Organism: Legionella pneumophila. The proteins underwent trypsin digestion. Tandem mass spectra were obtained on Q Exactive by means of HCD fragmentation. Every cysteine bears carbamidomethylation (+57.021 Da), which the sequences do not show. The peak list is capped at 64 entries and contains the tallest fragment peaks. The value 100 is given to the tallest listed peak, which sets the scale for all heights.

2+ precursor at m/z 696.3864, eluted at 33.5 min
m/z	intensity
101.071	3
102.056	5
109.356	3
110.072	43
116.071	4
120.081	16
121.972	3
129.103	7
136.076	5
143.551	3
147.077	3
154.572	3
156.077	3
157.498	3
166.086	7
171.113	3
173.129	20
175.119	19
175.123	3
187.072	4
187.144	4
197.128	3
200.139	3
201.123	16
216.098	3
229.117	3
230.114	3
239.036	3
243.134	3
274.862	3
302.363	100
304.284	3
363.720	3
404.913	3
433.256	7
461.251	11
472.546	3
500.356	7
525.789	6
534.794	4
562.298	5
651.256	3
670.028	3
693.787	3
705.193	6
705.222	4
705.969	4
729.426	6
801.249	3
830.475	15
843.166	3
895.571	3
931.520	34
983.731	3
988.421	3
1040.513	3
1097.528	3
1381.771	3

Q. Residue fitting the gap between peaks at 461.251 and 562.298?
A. Subtraction gives 101.047, which matches the residue mass of threonine (T) (101.048).

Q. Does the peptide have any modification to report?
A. Yes, report cyclisation to pyroglutamate on the N-terminus.

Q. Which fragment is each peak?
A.
| m/z | ion |
|---|---|
| 175.119 | y1 +R |
| 500.356 | y4 +VLL |
| 729.426 | y6 +ND |
| 830.475 | y7 +T |
| 931.520 | y8 +T |
| 534.794 | y9++ +H |
| 461.251 | b4 |
| 562.298 | b5 +T |
| 525.789 | y9-H2O++ |
| 197.128 | a2 |
| 433.256 | a4 |
| 101.071 | immonium Q |
| 110.072 | immonium H |

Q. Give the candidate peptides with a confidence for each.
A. {"(pyro)-QLVHTTNDVLLR": "99%"}

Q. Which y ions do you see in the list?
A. y1, y4, y6, y7, y8 and y9.